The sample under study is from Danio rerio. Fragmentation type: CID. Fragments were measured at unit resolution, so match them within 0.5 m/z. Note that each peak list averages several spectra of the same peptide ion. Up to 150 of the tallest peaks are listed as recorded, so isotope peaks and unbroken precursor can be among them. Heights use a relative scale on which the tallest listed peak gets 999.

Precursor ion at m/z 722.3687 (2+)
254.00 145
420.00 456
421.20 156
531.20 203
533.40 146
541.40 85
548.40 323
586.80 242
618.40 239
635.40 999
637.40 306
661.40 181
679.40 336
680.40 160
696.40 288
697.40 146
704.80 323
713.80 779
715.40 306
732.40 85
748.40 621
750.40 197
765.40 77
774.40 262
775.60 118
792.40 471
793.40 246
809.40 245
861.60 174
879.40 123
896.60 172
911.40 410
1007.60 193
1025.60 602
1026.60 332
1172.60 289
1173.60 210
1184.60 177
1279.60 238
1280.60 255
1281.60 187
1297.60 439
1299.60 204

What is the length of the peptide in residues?
A total of 12 residues.

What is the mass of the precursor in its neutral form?
The calculation (m/z − 1.00728) × 2 returns 1442.723 Da.

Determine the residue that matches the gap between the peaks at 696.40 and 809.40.
A residue mass of 113.08, that of leucine or isoleucine (L/I), matches the observed gap of 113.00.

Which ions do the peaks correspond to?
420.00: y3 +C(cam)IK, 548.40: y4 +Q, 635.40: y5 +S, 748.40: y6 +L, 911.40: y7 +Y, 1025.60: y8 +N, 1172.60: y9 +F, 586.80: y9++, 533.40: b5, 696.40: b6 +Y, 809.40: b7 +L, 896.60: b8 +S, 1184.60: b10 +QC(cam), 1297.60: b11 +I, 531.20: y4-NH3, 618.40: y5-NH3, 254.00: b3-H2O, 792.40: b7-NH3, 879.40: b8-NH3, 1279.60: b11-H2O, 1280.60: b11-NH3, 1007.60: y8-H2O or b9-NH3, 713.80: p-H2O++, 697.40: b6 isotope, 793.40: b7-NH3 isotope, 1026.60: y8 isotope, 1173.60: y9 isotope, 1281.60: b11-NH3 isotope

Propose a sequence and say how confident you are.
ATVFNYLSQC(cam)IK
Confidence: 0.99

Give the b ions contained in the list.
b5, b6, b7, b8, b10 and b11.

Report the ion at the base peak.
m/z 635.40 is due to y5, that is, the last 5 residues (SQCIK), charge 1+.

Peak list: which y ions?
y3, y4, y5, y6, y7, y8 and y9.

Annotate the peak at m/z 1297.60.
The annotation at m/z 1297.60 is b11, which stands for the first 11 residues (ATVFNYLSQCI), charge 1+.